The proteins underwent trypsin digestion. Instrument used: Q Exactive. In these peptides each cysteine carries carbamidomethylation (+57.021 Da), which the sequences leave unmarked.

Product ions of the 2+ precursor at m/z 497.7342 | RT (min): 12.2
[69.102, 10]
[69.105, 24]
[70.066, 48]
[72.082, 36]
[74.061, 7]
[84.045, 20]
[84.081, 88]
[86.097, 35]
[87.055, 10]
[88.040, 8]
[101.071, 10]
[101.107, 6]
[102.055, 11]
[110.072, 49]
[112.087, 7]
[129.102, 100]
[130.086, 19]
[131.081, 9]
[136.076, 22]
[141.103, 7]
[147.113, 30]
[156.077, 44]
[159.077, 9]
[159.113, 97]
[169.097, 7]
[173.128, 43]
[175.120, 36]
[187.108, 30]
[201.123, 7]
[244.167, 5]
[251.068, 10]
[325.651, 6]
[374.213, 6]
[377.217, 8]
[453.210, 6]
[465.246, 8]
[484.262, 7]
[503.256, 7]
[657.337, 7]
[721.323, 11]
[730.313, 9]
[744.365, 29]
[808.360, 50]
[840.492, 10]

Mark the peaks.
175.120 -> y1, 374.213 -> y3, 503.256 -> y4, 325.651 -> y5^2+, 721.323 -> y6, 808.360 -> y7, 187.108 -> b2, 744.365 -> y7-CH4SO, 169.097 -> b2-H2O, 159.113 -> a2, 72.082 -> V immonium, 84.045 -> E-H2O immonium, 101.071 -> Q immonium, 102.055 -> E immonium, 112.087 -> R-NH3 immonium

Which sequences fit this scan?
SVSAM[+15.9949]EQAR
How sure: confident, 99%

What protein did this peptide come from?
Rhodanese-like domain-containing protein (F7D13_06635, A0ABX6EH59, Methylocystis rosea), residues 75 to 83 (other genes whose proteins hold it: 1).